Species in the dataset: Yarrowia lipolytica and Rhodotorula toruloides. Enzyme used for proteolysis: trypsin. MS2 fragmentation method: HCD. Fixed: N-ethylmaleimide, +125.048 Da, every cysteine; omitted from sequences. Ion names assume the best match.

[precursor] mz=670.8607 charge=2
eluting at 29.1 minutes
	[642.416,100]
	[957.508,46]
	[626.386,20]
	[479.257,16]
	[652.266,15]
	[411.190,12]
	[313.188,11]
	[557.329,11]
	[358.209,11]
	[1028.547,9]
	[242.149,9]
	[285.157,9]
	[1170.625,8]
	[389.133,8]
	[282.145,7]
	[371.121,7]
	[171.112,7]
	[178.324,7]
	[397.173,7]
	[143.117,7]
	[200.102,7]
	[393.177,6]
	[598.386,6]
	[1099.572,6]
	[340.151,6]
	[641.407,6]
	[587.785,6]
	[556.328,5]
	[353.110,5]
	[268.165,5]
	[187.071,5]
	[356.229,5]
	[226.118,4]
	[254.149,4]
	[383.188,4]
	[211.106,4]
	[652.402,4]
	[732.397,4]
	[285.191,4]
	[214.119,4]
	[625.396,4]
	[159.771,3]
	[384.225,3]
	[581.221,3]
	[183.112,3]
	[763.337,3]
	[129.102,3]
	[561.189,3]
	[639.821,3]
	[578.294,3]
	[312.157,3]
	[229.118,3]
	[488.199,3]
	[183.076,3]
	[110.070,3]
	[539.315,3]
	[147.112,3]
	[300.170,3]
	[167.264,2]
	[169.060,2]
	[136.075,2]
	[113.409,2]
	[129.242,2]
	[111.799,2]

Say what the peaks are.
mz,ion
147.11,y1
358.21,y3
732.40,y7
957.51,y9
479.26,y9++
1028.55,y10
1099.57,y11
1170.63,y12
171.11,b2
242.15,b3
313.19,b4
384.23,b5
129.10,y1-H2O
143.12,a2
285.19,a4
356.23,a5
214.12,internal AAA

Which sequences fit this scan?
{"AVAAAPQSSSLPNK": 0.99}

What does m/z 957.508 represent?
You are looking at y9 at m/z 957.508, which corresponds to the last 9 residues (PQSSSLPNK), charge 1+.

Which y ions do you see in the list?
y1, y3, y7, y9, y10, y11 and y12.

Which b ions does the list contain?
b2, b3, b4 and b5.